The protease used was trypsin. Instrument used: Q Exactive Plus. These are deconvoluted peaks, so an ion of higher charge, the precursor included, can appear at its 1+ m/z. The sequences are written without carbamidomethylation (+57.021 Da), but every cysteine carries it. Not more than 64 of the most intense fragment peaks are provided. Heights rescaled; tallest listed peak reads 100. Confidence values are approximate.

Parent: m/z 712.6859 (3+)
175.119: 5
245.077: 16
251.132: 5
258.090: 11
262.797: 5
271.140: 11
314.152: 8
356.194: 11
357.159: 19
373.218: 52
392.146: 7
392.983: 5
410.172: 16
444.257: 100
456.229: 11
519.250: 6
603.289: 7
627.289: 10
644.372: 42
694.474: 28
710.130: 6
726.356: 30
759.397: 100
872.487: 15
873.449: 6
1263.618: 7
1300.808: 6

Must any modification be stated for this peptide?
No.

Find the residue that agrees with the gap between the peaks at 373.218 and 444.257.
A difference of 71.039 is observed; it matches alanine (A), residue mass 71.037.

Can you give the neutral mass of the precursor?
2135.036 Da, calculated as (m/z − 1.00728) × 3.

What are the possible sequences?
QAAPCVVFFDEIDSIAPTR, probability 99%

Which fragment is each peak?
ion	m/z
y1	175.119
y3	373.218
y4	444.257
y6	644.372
y7	759.397
y8	872.487
y11	1263.618
b3	271.140
b6	627.289
b7	726.356
y3-NH3	356.194
DE internal	245.077
PC internal	258.090
PCV internal	357.159
FDE internal	392.146
FFD internal	410.172
PCVV internal	456.229

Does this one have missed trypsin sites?
The peptide contains none.

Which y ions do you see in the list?
y1, y3, y4, y6, y7, y8 and y11.

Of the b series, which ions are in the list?
b3, b6 and b7.

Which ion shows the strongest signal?
m/z 759.397 is due to y7, that is, the last 7 residues (DSIAPTR), charge 1+.